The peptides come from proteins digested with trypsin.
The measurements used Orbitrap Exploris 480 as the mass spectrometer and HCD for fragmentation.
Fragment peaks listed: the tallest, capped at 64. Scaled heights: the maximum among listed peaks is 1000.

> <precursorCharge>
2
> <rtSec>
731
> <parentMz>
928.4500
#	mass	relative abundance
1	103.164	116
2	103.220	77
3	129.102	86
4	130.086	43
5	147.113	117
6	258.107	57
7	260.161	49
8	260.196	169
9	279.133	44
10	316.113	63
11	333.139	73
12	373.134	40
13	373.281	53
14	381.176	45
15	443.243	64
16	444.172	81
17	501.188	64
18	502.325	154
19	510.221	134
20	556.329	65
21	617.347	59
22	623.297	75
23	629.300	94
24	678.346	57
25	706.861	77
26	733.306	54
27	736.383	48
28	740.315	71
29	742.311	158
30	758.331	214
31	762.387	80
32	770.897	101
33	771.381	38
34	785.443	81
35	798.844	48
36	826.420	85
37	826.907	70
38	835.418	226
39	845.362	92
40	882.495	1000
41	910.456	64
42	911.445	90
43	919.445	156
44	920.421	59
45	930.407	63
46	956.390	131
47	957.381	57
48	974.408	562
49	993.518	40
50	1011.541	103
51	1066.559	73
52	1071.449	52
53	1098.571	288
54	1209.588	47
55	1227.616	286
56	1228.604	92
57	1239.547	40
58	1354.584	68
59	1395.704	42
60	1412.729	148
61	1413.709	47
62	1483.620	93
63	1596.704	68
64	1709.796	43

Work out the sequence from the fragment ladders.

Precursor m/z = 928.4500, charge = 2+, neutral mass = 1854.885 Da.

y series (read from the C-terminus; start 19.018, water plus a proton):
y1 147.113: +128.095 = K
y2 260.196: +113.083 = L/I
y3 373.281: +113.085 = L/I
y4 502.325: +129.044 = E
y5 617.347: +115.022 = D
y7 785.443: +168.096 = maybe A + P; order not shown
y8 882.495: +97.052 = P
y9 1011.541: +129.046 = E
y10 1098.571: +87.030 = S
y11 1227.616: +129.045 = E
y13 1412.729: +185.113 = maybe G + K; order not shown
Delta mass, final y ion to intact peptide (MH+): 443.16 = an unassigned stretch

Reading the b ions from the N-terminus, with a proton (1.007) as the start:
b 316.113: +315.106 = maybe E + W; order not shown
b 444.172: +128.059 = Q
b 501.188: +57.016 = G
b 629.300: +128.112 = K
b 758.331: +129.031 = E
b 845.362: +87.031 = S
b 974.408: +129.046 = E
b 1071.449: +97.041 = P
b 1239.547: +168.098 = maybe A + P; order not shown
b 1354.584: +115.037 = D
b 1483.620: +129.036 = E
b 1596.704: +113.084 = L/I
b 1709.796: +113.092 = L/I
Spacing between the final b ion and MH+ minus water: 128.09 = K

From these steps alone: (315.106 Da)QGKESEP(168.098 Da)DELLK. Read L as L or I.

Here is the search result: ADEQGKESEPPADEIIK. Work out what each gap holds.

The gap of 315.106 is ADE, calculated 315.107.
The gap of 168.098 is PA, calculated 168.090.
Peptide mass: 1854.885 Da (calculated).

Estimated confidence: very high, 99%
Ions assigned: 147.113: y1; 260.196: y2; 373.281: y3; 502.325: y4; 617.347: y5; 785.443: y7; 882.495: y8; 1011.541: y9; 1098.571: y10; 1227.616: y11; 678.346: y12²⁺; 1412.729: y13; 706.861: y13²⁺; 770.897: y14²⁺; 835.418: y15²⁺; 316.113: b3; 444.172: b4; 501.188: b5; 629.300: b6; 758.331: b7; 845.362: b8; 974.408: b9; 1071.449: b10; 1239.547: b12; 1354.584: b13; 1483.620: b14; 742.311: b14²⁺; 1596.704: b15; 798.844: b15²⁺; 1709.796: b16; 129.102: y1-H2O; 130.086: y1-NH3; 993.518: y9-H2O; 1209.588: y11-H2O; 1395.704: y13-NH3; 762.387: y14-NH3²⁺; 826.420: y15-H2O²⁺; 826.907: y15-NH3²⁺; 740.315: b7-H2O; 956.390: b9-H2O; 957.381: b9-NH3; 733.306: b14-H2O²⁺; 919.445: parent-H2O²⁺; 258.107: int(EQ); 373.134: int(DEQ); 381.176: int(PPAD); 510.221: int(PPADE)